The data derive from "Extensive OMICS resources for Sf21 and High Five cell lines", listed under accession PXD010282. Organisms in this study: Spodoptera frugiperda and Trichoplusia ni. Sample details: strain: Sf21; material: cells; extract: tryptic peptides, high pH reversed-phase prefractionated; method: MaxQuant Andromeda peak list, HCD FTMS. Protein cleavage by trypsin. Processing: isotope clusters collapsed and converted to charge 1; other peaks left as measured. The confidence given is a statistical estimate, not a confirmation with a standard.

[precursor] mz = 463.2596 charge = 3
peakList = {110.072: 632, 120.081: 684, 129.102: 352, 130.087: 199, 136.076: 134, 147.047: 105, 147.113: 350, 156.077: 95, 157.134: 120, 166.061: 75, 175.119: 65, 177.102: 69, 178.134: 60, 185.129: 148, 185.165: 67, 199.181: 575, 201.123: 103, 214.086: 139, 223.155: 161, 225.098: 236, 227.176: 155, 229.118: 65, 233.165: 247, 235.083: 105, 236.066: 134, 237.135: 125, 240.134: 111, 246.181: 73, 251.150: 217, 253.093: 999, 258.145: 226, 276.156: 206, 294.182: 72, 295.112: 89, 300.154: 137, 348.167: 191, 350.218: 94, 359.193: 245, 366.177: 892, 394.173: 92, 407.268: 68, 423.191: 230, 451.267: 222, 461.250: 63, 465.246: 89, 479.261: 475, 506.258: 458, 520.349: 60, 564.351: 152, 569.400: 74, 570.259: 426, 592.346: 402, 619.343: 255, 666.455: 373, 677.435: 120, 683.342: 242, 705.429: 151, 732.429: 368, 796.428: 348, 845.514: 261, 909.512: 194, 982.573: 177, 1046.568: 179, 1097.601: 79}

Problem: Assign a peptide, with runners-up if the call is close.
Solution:
  LIDHLLIFM[Oxidation]EK | firm

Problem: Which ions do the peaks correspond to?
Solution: {"y1": 147.113, "y2": 276.156, "y3": 423.191, "y4": 570.259, "y5": 683.342, "y6": 796.428, "y7": 909.512, "y8": 1046.568, "b2": 227.176, "b4": 479.261, "b4^2+": 240.134, "b5": 592.346, "b6": 705.429, "y1-H2O": 129.102, "y1-NH3": 130.087, "y2-H2O": 258.145, "y3-CH4SO": 359.193, "y4-CH4SO": 506.258, "y5-CH4SO": 619.343, "y6-CH4SO": 732.429, "y7-CH4SO": 845.514, "y8-CH4SO": 982.573, "y9-CH4SO": 1097.601, "b4-H2O": 461.250, "a2": 199.181, "a4": 451.267, "a5": 564.351, "a6": 677.435, "int(ID-CO)": 201.123, "int(HL-CO)": 223.155, "int(DH-CO)": 225.098, "int(ID)": 229.118, "int(HL)": 251.150, "int(DH)": 253.093, "int(FM[Oxidation])": 295.112, "int(IDH)": 366.177, "imm H": 110.072, "imm F": 120.081}

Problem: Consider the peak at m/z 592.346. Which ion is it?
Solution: You are looking at b5 at m/z 592.346, which corresponds to the first 5 residues (LIDHL), charge 1+.

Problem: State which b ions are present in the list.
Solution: b2, b4, b5 and b6.

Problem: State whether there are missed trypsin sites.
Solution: It has none.